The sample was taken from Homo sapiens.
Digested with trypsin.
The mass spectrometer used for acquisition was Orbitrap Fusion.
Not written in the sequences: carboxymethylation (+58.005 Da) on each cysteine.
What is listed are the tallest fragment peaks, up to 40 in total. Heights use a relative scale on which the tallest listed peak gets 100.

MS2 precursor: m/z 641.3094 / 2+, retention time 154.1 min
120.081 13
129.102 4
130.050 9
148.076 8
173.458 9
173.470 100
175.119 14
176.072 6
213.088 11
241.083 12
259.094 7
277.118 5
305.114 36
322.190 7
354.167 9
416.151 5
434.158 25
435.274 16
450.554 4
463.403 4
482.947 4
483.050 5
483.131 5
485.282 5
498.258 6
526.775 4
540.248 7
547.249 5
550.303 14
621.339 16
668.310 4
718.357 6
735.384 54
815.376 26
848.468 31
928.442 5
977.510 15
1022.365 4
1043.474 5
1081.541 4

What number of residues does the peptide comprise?
10 amino acid residues.

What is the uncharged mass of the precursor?
Computed: 1280.604 Da. Method: (m/z − 1.00728) × 2.

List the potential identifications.
- [+27.9949]-FEELNADLFR: high, 85%

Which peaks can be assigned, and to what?
120.081 = immonium F, 148.076 = a1, 175.119 = y1, 176.072 = b1, 241.083 = int(EE-H2O), 259.094 = int(EE), 277.118 = a2, 305.114 = b2, 322.190 = y2, 416.151 = b3-H2O, 434.158 = b3, 435.274 = y3, 547.249 = b4, 550.303 = y4, 621.339 = y5, 718.357 = y6-NH3, 735.384 = y6, 848.468 = y7, 977.510 = y8

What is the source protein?
Heat shock-related 70 kDa protein 2 (HSPA2, P54652), residues 305 to 314; it is shared, with other genes numbering 1.